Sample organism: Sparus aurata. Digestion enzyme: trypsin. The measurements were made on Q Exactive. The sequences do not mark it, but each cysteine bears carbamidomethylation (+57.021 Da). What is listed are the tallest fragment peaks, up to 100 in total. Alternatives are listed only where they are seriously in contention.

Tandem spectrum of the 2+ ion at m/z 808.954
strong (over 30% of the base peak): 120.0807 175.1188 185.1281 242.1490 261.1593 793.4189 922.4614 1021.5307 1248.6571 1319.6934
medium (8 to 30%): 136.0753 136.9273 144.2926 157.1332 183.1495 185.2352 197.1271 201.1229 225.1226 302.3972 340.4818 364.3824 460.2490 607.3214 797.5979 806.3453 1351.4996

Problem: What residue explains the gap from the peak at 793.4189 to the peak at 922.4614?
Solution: Peak-to-peak difference 129.0425; matches glutamate (E), residue mass 129.0426.

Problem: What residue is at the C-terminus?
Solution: It is arginine (R).

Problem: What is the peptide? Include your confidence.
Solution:
  ALIAGGLVESVFSPTR - high, 99%

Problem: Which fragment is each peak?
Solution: 120.08 -> F immonium, 157.13 -> a2, 175.12 -> y1, 185.13 -> b2, 242.15 -> internal-IAG, 460.25 -> y4, 607.32 -> y5, 793.42 -> y7, 922.46 -> y8, 1021.53 -> y9, 1248.66 -> y12, 1319.69 -> y13

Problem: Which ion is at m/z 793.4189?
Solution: m/z 793.4189 is y7: the last 7 residues (SVFSPTR), charge 1+.

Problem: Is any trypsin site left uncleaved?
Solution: No.